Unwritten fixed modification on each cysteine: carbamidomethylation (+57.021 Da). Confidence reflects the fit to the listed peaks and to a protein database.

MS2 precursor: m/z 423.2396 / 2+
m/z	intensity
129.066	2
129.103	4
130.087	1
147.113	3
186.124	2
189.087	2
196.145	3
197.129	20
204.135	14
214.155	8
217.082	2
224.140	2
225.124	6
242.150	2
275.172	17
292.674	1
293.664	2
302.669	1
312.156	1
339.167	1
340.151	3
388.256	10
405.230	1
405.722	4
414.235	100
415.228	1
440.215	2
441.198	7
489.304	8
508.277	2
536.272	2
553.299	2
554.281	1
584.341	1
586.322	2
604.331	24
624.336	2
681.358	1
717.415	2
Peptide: QIDTLAGK, probability 99%
Modifications: none | Precursor mass error: -0.9 ppm | Matched intensity: 86% | Bonds covered: 7 of 7 | Neutral mass: 844.465 Da
Ions assigned:
y1: 147.113
y2: 204.135
y3: 275.172
y4: 388.256
y5: 489.304
y6: 604.331
y6(2+): 302.669
y7: 717.415
b2: 242.150
y1-H2O: 129.103
y1-NH3: 130.087
y2-H2O: 186.124
y6-H2O: 586.322
y6-H2O(2+): 293.664
b2-H2O: 224.140
b2-NH3: 225.124
b3-H2O: 339.167
b3-NH3: 340.151
b4-H2O: 440.215
b4-NH3: 441.198
b5-H2O: 553.299
b5-NH3: 554.281
b6-H2O: 624.336
b7-H2O: 681.358
a2: 214.155
p-H2O(2+): 414.235
int. AG: 129.066
int. DT-CO: 189.087
int. DT: 217.082

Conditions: Experimental condition: run type: standard. Fragmented using HCD. These are synthetic peptides, not a digest.